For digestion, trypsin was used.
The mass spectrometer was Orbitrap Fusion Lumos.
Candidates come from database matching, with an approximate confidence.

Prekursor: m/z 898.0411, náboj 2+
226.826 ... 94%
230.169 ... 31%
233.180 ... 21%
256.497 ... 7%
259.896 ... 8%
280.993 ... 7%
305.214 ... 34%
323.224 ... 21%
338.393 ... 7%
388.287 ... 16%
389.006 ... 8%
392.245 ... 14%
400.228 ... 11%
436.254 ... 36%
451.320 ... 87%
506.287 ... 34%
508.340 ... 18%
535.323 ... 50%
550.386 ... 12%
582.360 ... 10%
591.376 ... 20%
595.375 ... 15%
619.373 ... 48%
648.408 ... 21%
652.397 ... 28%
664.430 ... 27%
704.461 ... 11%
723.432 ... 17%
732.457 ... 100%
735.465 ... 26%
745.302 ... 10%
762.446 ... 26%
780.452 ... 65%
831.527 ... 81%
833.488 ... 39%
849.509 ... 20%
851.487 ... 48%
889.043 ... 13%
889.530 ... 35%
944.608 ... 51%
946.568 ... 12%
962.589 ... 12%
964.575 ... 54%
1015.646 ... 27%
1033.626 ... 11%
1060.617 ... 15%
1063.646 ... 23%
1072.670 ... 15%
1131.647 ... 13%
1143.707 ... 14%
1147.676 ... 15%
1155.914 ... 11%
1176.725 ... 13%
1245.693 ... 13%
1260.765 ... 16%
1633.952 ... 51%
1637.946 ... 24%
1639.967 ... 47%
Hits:
#1 (+304.21)-MVINALNANVK(+304.21) (firm, 99%)
Calculated mass: 1794.0683 Da | Mass error: -0.3 ppm | Explained intensity: 33% | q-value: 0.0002 | Precursor neutral mass: 1794.068 Da
Peak identities: y1 at 451.320, b2 at 535.323, b5 at 833.488, b1 at 436.254, prec-NH3++ at 889.530, whole tag at 305.214, y3 at 664.430, b4 at 762.446, y4 at 735.465, b3 at 648.408, y5 at 849.509, y9 at 1260.765, y8 at 1147.676, b7 at 1060.617, prec-H2O++ at 889.043, b9 at 1245.693, b8 at 1131.647, y6 at 962.589, b6 at 946.568, y2 at 550.386, y7 at 1033.626